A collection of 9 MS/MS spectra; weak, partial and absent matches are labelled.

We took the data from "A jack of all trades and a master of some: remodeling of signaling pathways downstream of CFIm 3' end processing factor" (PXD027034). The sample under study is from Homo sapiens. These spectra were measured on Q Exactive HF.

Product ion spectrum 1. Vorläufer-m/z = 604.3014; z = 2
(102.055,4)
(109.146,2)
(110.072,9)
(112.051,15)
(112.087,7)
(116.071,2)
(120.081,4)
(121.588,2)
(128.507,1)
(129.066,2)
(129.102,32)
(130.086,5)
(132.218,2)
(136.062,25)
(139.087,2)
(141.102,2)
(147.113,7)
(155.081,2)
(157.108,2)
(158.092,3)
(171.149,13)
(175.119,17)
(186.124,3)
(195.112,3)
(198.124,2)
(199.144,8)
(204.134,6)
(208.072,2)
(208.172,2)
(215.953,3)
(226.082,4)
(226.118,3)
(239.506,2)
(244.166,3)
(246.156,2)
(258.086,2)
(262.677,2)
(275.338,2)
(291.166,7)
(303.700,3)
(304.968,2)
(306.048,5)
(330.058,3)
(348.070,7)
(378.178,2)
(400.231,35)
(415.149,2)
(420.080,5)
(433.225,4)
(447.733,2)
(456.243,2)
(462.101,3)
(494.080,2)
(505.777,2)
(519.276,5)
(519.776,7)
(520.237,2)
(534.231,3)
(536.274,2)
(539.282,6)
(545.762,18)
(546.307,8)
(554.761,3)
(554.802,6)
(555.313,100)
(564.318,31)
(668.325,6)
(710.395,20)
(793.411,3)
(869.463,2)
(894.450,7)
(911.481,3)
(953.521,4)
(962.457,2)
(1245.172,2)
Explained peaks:
* 175.119 = y1
* 246.156 = y2
* 400.231 = y4
* 554.761 = y10^2
* 199.144 = b2
* 157.108 = y1-H2O
* 158.092 = y1-NH3
* 911.481 = y9-H3PO4
* 456.243 = y9-H3PO4^2
* 505.777 = y10-H3PO4^2
* 545.762 = y10-H2O^2
* 710.395 = b7-H3PO4
* 171.149 = a2
* 555.313 = precursor-H3PO4^2
* 129.066 = int. GA
* 155.081 = int. PG
* 226.118 = int. PGA
* 112.087 = immonium R-NH3
Sequences that fit:
* VVTNARS[Phospho]PGAR, 95%
Mods: phosphorylation on S7 | Measured neutral mass: 1206.588 Da

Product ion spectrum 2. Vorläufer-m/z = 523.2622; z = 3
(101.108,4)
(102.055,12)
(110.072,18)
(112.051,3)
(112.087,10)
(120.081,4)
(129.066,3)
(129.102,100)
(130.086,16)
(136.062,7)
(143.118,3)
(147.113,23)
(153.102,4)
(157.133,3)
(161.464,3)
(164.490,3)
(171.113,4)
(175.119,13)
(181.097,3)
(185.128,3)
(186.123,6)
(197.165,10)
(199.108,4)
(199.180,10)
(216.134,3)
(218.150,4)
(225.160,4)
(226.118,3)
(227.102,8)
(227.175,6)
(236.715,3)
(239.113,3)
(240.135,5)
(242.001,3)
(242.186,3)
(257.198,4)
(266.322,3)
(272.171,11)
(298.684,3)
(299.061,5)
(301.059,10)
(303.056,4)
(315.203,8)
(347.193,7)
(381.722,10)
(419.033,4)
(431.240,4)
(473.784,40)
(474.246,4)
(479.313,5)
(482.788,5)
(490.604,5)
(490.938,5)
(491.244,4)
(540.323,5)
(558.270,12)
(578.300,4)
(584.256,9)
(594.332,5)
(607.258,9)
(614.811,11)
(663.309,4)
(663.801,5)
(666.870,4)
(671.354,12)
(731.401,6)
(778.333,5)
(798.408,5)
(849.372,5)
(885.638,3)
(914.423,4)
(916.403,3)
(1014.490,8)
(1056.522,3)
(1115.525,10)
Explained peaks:
* 147.113 = y1
* 218.150 = y2
* 315.203 = y3
* 607.258 = y10^2
* 663.801 = y11^2
* 242.186 = b2
* 129.102 = y1-H2O
* 130.086 = y1-NH3
* 540.323 = y5-H3PO4
* 798.408 = y7-H3PO4
* 1014.490 = y9-H3PO4
* 1115.525 = y10-H3PO4
* 558.270 = y10-H3PO4^2
* 614.811 = y11-H3PO4^2
* 671.354 = y12-H3PO4^2
* 225.160 = b2-NH3
* 578.300 = b10-H3PO4^2
* 101.108 = a1
* 490.604 = precursor-H3PO4^3
* 102.055 = immonium E
* 112.087 = immonium R-NH3
* 490.938 = precursor-H3PO4^3+i
Sequences that fit:
* KLITSEEERS[Phospho]PAK, 98%
Mods: phosphorylation on S10 | Species: Homo sapiens | Measured neutral mass: 1566.765 Da

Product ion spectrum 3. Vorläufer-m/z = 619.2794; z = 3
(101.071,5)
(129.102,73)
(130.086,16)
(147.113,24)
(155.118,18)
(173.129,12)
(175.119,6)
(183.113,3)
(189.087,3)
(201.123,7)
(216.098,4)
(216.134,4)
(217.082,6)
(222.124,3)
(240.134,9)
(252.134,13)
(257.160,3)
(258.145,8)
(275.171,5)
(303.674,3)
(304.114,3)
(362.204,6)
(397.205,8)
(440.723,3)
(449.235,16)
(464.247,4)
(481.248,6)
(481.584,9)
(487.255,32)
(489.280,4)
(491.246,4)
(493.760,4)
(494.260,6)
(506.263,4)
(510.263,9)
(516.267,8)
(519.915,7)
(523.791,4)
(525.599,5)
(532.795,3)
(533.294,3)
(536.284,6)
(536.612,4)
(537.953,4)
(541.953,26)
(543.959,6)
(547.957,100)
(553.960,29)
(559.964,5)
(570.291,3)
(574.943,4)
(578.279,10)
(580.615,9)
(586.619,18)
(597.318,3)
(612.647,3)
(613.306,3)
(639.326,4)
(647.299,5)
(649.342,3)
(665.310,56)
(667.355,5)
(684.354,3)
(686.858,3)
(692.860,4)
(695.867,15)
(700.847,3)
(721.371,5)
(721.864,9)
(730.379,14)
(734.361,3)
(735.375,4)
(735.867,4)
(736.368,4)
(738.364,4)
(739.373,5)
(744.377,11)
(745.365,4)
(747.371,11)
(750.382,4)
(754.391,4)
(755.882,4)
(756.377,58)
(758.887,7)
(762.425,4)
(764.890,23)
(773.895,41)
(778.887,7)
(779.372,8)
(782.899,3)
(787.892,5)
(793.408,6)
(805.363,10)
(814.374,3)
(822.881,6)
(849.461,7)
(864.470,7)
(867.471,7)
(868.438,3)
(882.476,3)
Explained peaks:
* 147.113 = y1
* 275.171 = y2
* 362.204 = y3
* 449.235 = y4
* 578.279 = y5
* 665.310 = y6
* 793.408 = y7
* 397.205 = y7^2
* 440.723 = y8^2
* 491.246 = y9^2
* 201.123 = b2
* 129.102 = y1-H2O
* 130.086 = y1-NH3
* 257.160 = y2-H2O
* 258.145 = y2-NH3
* 647.299 = y6-H2O
* 639.326 = y12-H3PO4^2
* 695.867 = y13-H3PO4^2
* 779.372 = y14-H3PO4^2
* 822.881 = y15-H3PO4^2
* 183.113 = b2-H2O
* 173.129 = a2
* 586.619 = precursor-H3PO4^3
* 304.114 = int. SES
* 101.071 = immonium Q
Sequences that fit:
* LSS[Phospho]LRAS[Phospho]TSKSESSQK, 70%
* LSS[Phospho]LRAST[Phospho]SKSESSQK, 10%
* LS[Phospho]SLRAS[Phospho]TSKSESSQK, 5%
Positional isomers that this scan does not fully resolve.
Species: Homo sapiens | Measured neutral mass: 1854.816 Da

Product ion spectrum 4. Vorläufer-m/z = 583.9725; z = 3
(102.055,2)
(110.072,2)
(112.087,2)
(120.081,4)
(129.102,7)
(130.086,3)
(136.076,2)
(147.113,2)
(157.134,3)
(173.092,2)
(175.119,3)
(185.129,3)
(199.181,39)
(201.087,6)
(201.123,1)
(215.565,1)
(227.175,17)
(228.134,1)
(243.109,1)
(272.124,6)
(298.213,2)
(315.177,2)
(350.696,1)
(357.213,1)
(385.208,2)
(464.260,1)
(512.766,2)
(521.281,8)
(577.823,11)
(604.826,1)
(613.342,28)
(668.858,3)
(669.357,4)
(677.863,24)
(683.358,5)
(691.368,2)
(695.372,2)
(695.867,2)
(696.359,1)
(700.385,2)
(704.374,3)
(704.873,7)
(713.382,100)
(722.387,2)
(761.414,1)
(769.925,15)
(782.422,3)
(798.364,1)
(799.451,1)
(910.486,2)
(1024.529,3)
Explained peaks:
* 175.119 = y1
* 798.364 = y6
* 227.175 = b2
* 298.213 = b3
* 315.177 = y3-H3PO4
* 700.385 = y6-H3PO4
* 350.696 = y6-H3PO4^2
* 799.451 = y7-H3PO4
* 464.260 = y8-H3PO4^2
* 521.281 = y9-H3PO4^2
* 577.823 = y10-H3PO4^2
* 613.342 = y11-H3PO4^2
* 677.863 = y12-H3PO4^2
* 713.382 = y13-H3PO4^2
* 769.925 = y14-H3PO4^2
* 199.181 = a2
* 157.134 = int. LA-CO
* 173.092 = int. AE-CO
* 185.129 = int. LA
* 201.087 = int. AE
* 201.123 = int. VT
* 228.134 = int. LN
* 243.109 = int. NQ
* 272.124 = int. AEA
* 385.208 = int. LAEA
* 102.055 = immonium E
* 112.087 = immonium R-NH3
Sequences that fit:
* LLAEALNQVTQRAS[Phospho]R, 85%
* LLAEALNQVT[Phospho]QRASR, 15%
Positional isomers that this scan does not fully resolve.
Mods: phosphorylation on S14 | Species: Homo sapiens | Measured neutral mass: 1748.896 Da

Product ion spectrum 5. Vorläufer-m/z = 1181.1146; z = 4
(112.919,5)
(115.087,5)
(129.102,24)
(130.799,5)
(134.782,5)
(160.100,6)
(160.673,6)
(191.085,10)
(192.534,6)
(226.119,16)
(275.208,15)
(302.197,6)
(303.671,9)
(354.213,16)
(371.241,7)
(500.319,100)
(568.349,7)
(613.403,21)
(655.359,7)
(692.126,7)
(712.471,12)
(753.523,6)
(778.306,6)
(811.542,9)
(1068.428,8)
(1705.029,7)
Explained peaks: nothing assigned
Sequences that fit: not identified
Measured neutral mass: 4720.429 Da

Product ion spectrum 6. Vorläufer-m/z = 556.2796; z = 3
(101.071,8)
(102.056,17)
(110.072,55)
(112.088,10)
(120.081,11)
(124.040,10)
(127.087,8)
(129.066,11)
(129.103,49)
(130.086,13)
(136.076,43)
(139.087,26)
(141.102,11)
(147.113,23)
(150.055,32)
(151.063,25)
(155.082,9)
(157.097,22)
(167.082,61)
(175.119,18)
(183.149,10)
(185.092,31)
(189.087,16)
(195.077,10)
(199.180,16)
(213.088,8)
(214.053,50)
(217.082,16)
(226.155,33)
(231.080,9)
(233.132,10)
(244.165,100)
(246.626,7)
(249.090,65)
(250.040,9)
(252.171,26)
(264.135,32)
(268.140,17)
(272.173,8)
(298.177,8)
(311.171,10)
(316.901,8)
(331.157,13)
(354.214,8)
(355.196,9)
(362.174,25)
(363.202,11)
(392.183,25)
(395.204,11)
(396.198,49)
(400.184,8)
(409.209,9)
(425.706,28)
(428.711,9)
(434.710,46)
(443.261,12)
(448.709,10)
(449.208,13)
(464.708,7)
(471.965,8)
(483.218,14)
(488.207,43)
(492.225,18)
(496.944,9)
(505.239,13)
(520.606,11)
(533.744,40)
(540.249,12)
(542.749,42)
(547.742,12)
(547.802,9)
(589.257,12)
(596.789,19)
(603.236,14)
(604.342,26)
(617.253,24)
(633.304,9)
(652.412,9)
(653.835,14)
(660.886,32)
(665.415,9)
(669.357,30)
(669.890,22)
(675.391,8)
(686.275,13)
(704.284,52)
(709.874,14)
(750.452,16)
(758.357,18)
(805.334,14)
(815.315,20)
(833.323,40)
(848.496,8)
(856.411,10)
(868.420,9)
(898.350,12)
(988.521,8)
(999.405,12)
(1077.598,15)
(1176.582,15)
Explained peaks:
* 147.113 = y1
* 244.165 = y2
* 443.261 = y4
* 669.357 = y6
* 540.249 = y9^2
* 596.789 = y10^2
* 709.874 = y12^2
* 249.090 = b2
* 362.174 = b3
* 129.103 = y1-H2O
* 130.086 = y1-NH3
* 226.155 = y2-H2O
* 354.214 = y3-H2O
* 355.196 = y3-NH3
* 547.802 = y10-H3PO4^2
* 604.342 = y11-H3PO4^2
* 660.886 = y12-H3PO4^2
* 185.092 = b2-CH4SO
* 231.080 = b2-H2O
* 298.177 = b3-CH4SO
* 101.071 = immonium Q
* 102.056 = immonium E
* 112.088 = immonium R-NH3
Sequences that fit:
* TM[Oxidation]LLLSRS[Phospho]PEAQPK, 85%
* TM[Oxidation]LLLS[Phospho]RSPEAQPK, 15%
Positional isomers that this scan does not fully resolve.
Mods: oxidation on M2 and phosphorylation on S8 | Species: Homo sapiens | Measured neutral mass: 1665.817 Da

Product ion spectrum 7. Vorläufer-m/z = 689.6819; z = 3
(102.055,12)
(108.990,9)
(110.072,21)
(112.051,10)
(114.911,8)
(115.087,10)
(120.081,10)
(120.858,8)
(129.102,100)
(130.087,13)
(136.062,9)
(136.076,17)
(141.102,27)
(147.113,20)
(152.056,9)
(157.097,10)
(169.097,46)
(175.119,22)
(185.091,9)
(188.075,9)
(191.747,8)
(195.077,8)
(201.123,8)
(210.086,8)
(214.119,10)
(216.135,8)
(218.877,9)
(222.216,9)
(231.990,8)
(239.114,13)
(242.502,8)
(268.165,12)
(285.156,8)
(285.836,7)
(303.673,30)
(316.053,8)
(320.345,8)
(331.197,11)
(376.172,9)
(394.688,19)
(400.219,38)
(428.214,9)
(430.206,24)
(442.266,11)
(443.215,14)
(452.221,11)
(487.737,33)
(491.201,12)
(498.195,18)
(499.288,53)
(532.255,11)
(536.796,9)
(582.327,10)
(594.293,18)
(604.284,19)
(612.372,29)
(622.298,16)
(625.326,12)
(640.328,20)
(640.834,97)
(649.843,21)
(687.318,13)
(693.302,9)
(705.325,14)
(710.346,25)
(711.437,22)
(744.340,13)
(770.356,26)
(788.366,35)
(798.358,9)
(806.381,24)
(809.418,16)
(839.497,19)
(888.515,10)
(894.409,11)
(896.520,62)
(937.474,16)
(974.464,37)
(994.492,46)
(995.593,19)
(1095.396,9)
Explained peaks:
* 147.113 = y1
* 331.197 = y3
* 498.195 = y4
* 710.346 = y6
* 809.418 = y7
* 937.474 = y9
* 994.492 = y10
* 239.114 = b2
* 376.172 = b3
* 491.201 = b4
* 604.284 = b5
* 705.325 = b6
* 806.381 = b7
* 452.221 = b8^2
* 974.464 = b9
* 487.737 = b9^2
* 594.293 = b12^2
* 129.102 = y1-H2O
* 130.087 = y1-NH3
* 216.135 = y2-H2O
* 157.097 = y3-H2O^2
* 400.219 = y4-H3PO4
* 499.288 = y5-H3PO4
* 612.372 = y6-H3PO4
* 711.437 = y7-H3PO4
* 839.497 = y9-H3PO4
* 896.520 = y10-H3PO4
* 995.593 = y11-H3PO4
* 687.318 = b6-H2O
* 788.366 = b7-H2O
* 394.688 = b7-H2O^2
* 443.215 = b8-H2O^2
* 141.102 = int. PA-CO
* 169.097 = int. PA
* 185.091 = int. PS
* 214.119 = int. VGG
* 268.165 = int. PAV
* 285.156 = int. AVGG
* 110.072 = immonium H
Sequences that fit:
* THHDLTTPAVGGAVLVS[Phospho]PSK, 90%
* THHDLTTPAVGGAVLVSPS[Phospho]K, 10%
Positional isomers that this scan does not fully resolve.
Mods: phosphorylation on S17 | Species: Homo sapiens | Measured neutral mass: 2066.024 Da

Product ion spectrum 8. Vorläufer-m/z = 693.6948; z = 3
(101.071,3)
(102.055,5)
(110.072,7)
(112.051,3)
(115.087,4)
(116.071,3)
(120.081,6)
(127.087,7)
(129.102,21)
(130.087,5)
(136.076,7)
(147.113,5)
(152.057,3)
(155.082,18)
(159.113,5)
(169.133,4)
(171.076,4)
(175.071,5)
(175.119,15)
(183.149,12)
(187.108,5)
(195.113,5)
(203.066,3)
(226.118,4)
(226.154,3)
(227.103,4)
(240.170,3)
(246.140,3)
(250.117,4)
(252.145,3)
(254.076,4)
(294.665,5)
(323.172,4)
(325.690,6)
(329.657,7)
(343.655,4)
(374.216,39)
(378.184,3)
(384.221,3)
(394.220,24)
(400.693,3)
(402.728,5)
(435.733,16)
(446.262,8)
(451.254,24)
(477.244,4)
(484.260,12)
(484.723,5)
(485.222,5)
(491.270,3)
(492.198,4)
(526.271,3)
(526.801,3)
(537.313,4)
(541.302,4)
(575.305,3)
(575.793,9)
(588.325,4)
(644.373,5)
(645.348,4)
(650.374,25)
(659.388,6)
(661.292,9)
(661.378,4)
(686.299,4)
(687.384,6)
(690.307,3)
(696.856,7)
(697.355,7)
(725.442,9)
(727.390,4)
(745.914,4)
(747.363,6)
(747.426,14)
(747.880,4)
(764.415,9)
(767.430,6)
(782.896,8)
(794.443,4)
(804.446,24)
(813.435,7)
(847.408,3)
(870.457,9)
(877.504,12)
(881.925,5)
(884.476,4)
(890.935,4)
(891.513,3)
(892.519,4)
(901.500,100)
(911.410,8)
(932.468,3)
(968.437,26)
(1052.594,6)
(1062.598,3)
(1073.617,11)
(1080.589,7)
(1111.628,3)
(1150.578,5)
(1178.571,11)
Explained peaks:
* 175.119 = y1
* 650.374 = y6
* 325.690 = y6^2
* 747.426 = y7
* 374.216 = y7^2
* 804.446 = y8
* 402.728 = y8^2
* 901.500 = y9
* 451.254 = y9^2
* 1111.628 = y11
* 745.914 = y15^2
* 794.443 = y16^2
* 492.198 = b4
* 686.299 = b6
* 343.655 = b6^2
* 911.410 = b8
* 968.437 = b9
* 484.723 = b9^2
* 1178.571 = b11
* 394.220 = b4-H3PO4
* 491.270 = b5-H3PO4
* 246.140 = b5-H3PO4^2
* 588.325 = b6-H3PO4
* 294.665 = b6-H3PO4^2
* 813.435 = b8-H3PO4
* 870.457 = b9-H3PO4
* 435.733 = b9-H3PO4^2
* 484.260 = b10-H3PO4^2
* 1080.589 = b11-H3PO4
* 1150.578 = a11
* 127.087 = int. GP-CO
* 155.082 = int. GP
* 195.113 = int. PP
* 226.118 = int. PQ
* 323.172 = int. PPQ
* 477.244 = int. PPPQG
* 101.071 = immonium Q
* 110.072 = immonium H
* 485.222 = b9^2+i
Sequences that fit:
* PRAS[Phospho]PPPQGPLPGPPGALHR, 99%
Mods: phosphorylation on S4 | Species: Homo sapiens | Measured neutral mass: 2078.063 Da

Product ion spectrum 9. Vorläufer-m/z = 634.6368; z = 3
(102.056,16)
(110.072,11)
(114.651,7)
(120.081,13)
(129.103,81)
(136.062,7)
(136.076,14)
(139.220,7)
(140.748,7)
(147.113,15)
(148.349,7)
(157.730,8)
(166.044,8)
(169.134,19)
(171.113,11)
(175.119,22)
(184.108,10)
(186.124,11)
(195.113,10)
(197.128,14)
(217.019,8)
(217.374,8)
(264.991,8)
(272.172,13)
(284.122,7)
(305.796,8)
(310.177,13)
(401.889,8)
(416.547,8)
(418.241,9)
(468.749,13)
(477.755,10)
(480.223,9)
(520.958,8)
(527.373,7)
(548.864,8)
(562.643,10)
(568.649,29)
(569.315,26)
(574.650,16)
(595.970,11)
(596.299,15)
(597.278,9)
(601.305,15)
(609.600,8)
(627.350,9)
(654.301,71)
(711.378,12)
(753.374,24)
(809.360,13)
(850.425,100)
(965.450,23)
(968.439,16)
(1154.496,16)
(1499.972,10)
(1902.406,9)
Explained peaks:
* 175.119 = y1
* 597.278 = y4
* 654.301 = y5
* 753.374 = y6
* 850.425 = y7
* 965.450 = y8
* 186.124 = b2
* 809.360 = b7
* 711.378 = b7-H3PO4
* 477.755 = b9-H3PO4^2
* 136.076 = immonium Y
Sequences that fit:
* KGSQT[Phospho]NLKDPVGVYC[Carbamidomethyl]R, 70%
* KGS[Phospho]QTNLKDPVGVYC[Carbamidomethyl]R, 25%
Positional isomers that this scan does not fully resolve.
Species: Homo sapiens | Measured neutral mass: 1900.889 Da